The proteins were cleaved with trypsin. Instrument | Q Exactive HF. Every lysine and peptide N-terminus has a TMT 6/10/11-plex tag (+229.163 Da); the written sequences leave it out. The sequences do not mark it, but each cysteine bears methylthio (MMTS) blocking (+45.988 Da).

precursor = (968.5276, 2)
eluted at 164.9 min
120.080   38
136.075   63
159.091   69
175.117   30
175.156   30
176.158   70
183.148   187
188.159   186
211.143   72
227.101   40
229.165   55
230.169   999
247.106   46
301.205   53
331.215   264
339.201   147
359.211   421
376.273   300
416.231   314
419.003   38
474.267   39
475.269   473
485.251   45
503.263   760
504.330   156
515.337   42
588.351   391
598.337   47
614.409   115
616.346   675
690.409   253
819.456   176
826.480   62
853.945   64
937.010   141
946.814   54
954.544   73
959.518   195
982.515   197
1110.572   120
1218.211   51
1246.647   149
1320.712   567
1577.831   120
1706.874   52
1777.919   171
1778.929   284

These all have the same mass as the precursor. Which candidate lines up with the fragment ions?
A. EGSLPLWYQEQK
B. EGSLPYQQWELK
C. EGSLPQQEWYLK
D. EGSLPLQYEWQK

The answer is EGSLPLQYEWQK, option D.

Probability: 99%
Assignments: 136.075 immonium Y | 159.091 immonium W | 183.148 int(LP-CO) | 211.143 int(LP) | 230.169 cleaved tag | 331.215 a1 | 339.201 int(PLQ) | 359.211 b1 | 376.273 y1 | 416.231 b2 | 475.269 a3 | 485.251 b3-H2O | 503.263 b3 | 504.330 y2 | 588.351 a4 | 598.337 b4-H2O | 616.346 b4 | 690.409 y3 | 819.456 y4 | 826.480 b6 | 954.544 b7 | 959.518 prec-H2O++ | 982.515 y5 | 1110.572 y6 | 1246.647 b9 | 1320.712 y8 | 1577.831 y11